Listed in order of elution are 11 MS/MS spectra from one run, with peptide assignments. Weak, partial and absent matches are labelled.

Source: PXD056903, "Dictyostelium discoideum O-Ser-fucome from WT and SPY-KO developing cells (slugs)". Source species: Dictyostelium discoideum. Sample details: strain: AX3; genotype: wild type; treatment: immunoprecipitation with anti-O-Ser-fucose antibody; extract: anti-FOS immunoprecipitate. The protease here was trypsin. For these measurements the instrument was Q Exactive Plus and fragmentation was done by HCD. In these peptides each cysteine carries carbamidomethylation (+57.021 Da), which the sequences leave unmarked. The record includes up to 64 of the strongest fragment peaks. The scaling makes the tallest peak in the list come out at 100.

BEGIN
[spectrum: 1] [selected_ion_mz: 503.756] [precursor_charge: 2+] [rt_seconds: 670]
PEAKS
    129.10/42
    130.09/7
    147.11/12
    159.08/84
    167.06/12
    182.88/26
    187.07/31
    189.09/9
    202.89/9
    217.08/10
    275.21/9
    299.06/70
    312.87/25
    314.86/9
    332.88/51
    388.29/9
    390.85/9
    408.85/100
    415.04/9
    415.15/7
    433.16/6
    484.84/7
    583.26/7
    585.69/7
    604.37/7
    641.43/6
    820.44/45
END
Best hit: DASETDIKK
Confidence: fairly high, 90%
Interpreted peaks:
147.11 y1
275.21 y2
388.29 y3
604.37 y5
820.44 y7
187.07 b2
129.10 y1-H2O
130.09 y1-NH3
159.08 a2
433.16 internal-SETD

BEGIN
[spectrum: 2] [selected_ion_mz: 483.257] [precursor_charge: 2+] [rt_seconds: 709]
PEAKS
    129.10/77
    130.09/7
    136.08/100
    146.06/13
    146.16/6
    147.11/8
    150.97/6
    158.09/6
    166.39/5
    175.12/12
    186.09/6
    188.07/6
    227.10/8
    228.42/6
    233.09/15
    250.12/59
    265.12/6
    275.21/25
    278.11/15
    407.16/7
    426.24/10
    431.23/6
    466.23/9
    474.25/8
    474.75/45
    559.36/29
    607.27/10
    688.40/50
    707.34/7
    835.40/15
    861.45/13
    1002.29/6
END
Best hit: NYENGIKK
Confidence: fairly high, 85%
Interpreted peaks:
147.11 y1
275.21 y2
559.36 y5
688.40 y6
426.24 y7^2
278.11 b2
407.16 b3
129.10 y1-H2O
130.09 y1-NH3
250.12 a2
474.25 parent-H2O^2
474.75 parent-NH3^2
136.08 imm Y

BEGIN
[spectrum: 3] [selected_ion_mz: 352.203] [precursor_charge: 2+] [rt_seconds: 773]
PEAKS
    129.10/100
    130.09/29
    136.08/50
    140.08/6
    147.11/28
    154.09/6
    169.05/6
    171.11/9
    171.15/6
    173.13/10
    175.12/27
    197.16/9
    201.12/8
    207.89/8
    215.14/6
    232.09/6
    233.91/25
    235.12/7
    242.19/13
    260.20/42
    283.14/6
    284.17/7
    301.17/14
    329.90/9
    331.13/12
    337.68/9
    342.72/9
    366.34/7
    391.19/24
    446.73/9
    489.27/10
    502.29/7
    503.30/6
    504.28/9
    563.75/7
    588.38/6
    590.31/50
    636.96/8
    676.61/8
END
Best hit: unidentified

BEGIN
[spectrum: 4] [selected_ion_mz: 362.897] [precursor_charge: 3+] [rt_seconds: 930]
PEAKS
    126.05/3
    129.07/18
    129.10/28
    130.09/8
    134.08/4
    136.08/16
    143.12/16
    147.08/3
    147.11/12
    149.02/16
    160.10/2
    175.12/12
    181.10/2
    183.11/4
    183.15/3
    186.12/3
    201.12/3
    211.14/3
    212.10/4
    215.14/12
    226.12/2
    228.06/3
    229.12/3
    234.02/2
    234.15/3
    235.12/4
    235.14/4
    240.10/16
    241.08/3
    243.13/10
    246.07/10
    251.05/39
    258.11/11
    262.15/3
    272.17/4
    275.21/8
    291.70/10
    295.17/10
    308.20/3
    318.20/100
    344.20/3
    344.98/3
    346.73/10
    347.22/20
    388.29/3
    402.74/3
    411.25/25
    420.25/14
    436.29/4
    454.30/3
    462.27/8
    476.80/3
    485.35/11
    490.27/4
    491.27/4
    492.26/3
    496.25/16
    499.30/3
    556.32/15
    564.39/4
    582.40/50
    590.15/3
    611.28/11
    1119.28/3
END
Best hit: not identified

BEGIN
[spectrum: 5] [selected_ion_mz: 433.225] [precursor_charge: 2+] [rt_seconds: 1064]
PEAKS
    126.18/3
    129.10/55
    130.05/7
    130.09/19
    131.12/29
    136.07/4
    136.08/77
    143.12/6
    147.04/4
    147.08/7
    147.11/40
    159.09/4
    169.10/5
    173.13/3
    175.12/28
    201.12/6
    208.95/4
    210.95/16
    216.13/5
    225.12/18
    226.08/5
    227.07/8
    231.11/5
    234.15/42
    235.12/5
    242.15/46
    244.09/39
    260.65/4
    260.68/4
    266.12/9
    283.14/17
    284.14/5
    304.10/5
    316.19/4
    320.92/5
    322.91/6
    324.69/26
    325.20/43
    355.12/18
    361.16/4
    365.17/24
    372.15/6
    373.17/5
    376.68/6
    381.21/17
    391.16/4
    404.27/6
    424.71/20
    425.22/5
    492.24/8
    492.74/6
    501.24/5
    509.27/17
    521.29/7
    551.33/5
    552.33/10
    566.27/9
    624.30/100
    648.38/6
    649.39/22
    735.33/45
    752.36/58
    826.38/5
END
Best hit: IQDQFSK
Confidence: high, 98%
Interpreted peaks:
147.11 y1
234.15 y2
381.21 y3
509.27 y4
624.30 y5
752.36 y6
376.68 y6^2
242.15 b2
129.10 y1-H2O
130.09 y1-NH3
216.13 y2-H2O
492.24 y4-NH3
735.33 y6-NH3
225.12 b2-NH3
424.71 parent-NH3^2
244.09 internal-QD
372.15 internal-QDQ
391.16 internal-DQF

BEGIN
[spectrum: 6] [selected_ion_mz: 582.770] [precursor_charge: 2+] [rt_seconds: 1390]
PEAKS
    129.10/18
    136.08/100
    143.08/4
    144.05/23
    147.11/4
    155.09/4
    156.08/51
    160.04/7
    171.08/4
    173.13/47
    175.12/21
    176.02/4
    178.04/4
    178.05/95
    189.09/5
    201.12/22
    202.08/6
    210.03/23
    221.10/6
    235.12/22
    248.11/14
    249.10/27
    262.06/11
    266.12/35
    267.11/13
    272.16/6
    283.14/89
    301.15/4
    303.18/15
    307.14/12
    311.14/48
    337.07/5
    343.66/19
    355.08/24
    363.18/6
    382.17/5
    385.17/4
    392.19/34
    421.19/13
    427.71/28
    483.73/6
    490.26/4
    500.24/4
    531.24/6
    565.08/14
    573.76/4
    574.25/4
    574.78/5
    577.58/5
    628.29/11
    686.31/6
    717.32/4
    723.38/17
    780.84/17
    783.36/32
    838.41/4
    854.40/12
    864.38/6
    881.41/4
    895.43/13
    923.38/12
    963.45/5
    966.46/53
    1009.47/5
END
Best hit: NSVFCLHCK
Confidence: low, 55%
Interpreted peaks:
147.11 y1
307.14 y2
717.32 y5
864.38 y6
963.45 y7
202.08 b2
301.15 b3
129.10 y1-H2O
573.76 parent-H2O^2
574.25 parent-NH3^2

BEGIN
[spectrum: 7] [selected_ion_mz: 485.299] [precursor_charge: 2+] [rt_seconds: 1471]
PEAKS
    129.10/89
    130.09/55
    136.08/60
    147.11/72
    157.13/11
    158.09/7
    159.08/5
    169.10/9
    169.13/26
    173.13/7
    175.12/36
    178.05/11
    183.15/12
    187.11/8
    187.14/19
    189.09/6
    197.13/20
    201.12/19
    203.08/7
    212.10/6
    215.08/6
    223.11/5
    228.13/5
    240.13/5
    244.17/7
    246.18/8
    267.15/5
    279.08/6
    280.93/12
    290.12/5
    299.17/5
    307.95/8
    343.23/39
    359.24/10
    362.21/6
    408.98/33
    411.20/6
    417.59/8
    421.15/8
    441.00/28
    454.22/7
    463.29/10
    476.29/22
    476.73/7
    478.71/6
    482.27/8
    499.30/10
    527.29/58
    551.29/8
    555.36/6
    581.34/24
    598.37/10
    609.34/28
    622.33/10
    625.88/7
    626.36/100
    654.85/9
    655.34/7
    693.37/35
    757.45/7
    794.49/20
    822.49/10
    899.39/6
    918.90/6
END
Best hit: not identified

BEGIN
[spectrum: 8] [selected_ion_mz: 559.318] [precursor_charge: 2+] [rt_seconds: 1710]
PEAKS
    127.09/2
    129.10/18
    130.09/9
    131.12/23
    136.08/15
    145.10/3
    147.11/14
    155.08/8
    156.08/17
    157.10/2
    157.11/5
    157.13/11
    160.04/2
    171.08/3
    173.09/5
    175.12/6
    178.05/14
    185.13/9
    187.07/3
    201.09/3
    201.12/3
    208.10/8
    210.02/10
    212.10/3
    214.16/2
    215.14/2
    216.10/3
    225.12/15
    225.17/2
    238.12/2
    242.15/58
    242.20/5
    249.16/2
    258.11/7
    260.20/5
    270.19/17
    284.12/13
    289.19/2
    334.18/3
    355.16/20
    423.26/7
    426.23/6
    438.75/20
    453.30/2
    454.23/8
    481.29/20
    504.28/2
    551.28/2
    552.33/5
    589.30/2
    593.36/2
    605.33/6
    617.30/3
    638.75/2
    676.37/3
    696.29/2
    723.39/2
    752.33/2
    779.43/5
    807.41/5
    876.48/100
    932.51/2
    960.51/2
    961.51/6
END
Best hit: IQPGEAVYLK
Confidence: fairly high, 85%
Interpreted peaks:
147.11 y1
260.20 y2
423.26 y3
593.36 y5
779.43 y7
876.48 y8
438.75 y8^2
242.15 b2
129.10 y1-H2O
130.09 y1-NH3
225.12 b2-NH3
214.16 a2
127.09 internal-PG-CO
155.08 internal-PG
173.09 internal-EA-CO
187.07 internal-GE
201.09 internal-EA
258.11 internal-GEA
284.12 internal-PGE
334.18 internal-AVY
355.16 internal-PGEA
454.23 internal-PGEAV
617.30 internal-PGEAVY
136.08 imm Y

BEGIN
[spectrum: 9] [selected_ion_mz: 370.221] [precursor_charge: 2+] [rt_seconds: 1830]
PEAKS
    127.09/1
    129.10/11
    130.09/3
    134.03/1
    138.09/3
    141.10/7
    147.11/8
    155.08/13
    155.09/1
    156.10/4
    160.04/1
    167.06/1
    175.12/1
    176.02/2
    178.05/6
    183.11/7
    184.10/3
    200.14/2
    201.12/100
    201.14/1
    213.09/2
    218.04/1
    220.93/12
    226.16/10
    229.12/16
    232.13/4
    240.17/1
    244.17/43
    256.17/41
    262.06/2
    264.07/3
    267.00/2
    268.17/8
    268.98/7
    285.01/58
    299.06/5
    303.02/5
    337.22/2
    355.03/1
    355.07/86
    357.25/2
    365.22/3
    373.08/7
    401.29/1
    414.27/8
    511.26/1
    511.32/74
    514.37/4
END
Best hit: DLPGLPK
Confidence: fairly high, 85%
Interpreted peaks:
147.11 y1
244.17 y2
357.25 y3
414.27 y4
511.32 y5
256.17 y5^2
229.12 b2
129.10 y1-H2O
130.09 y1-NH3
226.16 y2-H2O
201.12 a2
127.09 internal-PG-CO
155.08 internal-PG
268.17 internal-LPG
365.22 internal-PGLP

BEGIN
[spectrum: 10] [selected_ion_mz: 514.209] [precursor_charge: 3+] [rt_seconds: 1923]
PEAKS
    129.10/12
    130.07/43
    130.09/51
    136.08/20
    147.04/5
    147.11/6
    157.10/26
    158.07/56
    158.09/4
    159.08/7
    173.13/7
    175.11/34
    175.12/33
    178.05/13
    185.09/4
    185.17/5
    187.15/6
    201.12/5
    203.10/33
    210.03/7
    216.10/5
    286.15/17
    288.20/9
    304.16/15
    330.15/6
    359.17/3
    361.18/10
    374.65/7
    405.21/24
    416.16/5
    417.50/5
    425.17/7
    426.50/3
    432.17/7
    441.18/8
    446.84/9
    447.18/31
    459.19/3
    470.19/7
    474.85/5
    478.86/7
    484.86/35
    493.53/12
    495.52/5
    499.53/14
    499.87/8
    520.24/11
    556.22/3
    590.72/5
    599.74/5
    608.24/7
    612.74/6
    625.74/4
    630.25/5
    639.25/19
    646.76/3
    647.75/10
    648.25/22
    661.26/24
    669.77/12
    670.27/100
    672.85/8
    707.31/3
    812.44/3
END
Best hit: unknown

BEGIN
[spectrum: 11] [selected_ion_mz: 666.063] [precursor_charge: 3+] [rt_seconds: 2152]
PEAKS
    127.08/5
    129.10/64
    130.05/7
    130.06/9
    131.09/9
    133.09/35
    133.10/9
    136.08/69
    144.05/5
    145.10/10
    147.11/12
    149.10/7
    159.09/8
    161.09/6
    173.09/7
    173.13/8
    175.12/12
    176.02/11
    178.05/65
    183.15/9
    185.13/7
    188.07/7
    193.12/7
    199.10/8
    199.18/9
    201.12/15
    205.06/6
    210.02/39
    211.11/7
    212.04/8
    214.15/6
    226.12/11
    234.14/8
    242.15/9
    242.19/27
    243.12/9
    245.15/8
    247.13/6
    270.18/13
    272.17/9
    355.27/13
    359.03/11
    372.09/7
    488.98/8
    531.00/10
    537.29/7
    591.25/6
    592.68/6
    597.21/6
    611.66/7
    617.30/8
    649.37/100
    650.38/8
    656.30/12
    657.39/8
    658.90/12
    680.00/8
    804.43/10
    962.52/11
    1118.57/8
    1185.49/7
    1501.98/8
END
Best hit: not identified